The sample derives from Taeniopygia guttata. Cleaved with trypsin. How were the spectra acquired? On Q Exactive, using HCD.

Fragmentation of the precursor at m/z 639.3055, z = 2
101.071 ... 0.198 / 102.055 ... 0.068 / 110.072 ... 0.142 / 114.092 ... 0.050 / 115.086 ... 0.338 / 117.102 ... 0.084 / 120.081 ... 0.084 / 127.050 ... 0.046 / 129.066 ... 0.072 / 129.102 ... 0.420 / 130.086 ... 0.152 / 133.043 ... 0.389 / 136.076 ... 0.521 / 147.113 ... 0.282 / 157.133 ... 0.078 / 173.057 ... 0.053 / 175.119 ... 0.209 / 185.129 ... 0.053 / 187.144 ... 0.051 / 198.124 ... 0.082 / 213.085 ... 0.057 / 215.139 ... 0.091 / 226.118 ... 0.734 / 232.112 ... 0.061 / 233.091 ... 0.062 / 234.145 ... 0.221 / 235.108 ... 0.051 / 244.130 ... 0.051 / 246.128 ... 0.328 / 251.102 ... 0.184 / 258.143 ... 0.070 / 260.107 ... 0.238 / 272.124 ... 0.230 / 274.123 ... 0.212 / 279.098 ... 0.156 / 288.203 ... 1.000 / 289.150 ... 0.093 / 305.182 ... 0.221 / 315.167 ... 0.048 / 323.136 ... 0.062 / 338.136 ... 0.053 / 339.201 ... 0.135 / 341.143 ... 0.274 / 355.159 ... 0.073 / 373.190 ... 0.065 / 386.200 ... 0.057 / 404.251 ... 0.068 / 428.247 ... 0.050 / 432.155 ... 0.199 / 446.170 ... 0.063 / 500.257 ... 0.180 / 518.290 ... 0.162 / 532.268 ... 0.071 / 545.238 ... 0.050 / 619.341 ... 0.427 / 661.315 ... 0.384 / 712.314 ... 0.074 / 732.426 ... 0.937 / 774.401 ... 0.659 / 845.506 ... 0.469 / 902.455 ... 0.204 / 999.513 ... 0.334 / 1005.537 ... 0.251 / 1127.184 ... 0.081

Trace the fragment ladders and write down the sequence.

A neutral mass of 1276.596 Da follows from the precursor at m/z 639.3055 with charge 2+.

y series, read from the C-terminus, beginning at water plus a proton (19.018):
y1 175.119: +156.101 = R
y2 288.203: +113.084 = L/I
y4 532.268: +244.065 = a gap that could be D + E
y5 661.315: +129.047 = E
y6 774.401: +113.086 = L/I
y7 902.455: +128.054 = Q
y8 999.513: +97.058 = P
Going from the last y ion to the whole peptide (MH+): 278.09 = a gap that could be D + Y, or F + M, or M + M(+15.99)

Putting the steps together: {278.09}PQLE{244.065}LR. This is not a full sequence. Read L as L or I.

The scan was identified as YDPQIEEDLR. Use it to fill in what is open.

The gap of 278.09 is YD, calculated 278.090.
The gap of 244.065 is ED, calculated 244.070.
Total: 1276.594 Da calculated, 1276.596 Da from the precursor.

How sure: 0.99
Peak identities:
101.071 → immonium Q
102.055 → immonium E
136.076 → immonium Y
175.119 → y1
251.102 → a2
279.098 → b2
288.203 → y2
339.201 → internal PQI
341.143 → internal DPQ
386.200 → y3-NH3
500.257 → y8++
532.268 → y4
661.315 → y5
712.314 → internal PQIEED
774.401 → y6
902.455 → y7
999.513 → y8
Further peaks fit a co-eluting peptide: GDVC(cam)IITNVASK, 2+, precursor 638.83. Ions: y1 147.113, b2 173.057, y2 234.145, b3 272.124, y3 305.182, y4 404.251, b4 432.155, y5 518.290, b5 545.238, y6 619.341, y7 732.426, y8 845.506, y9 1005.537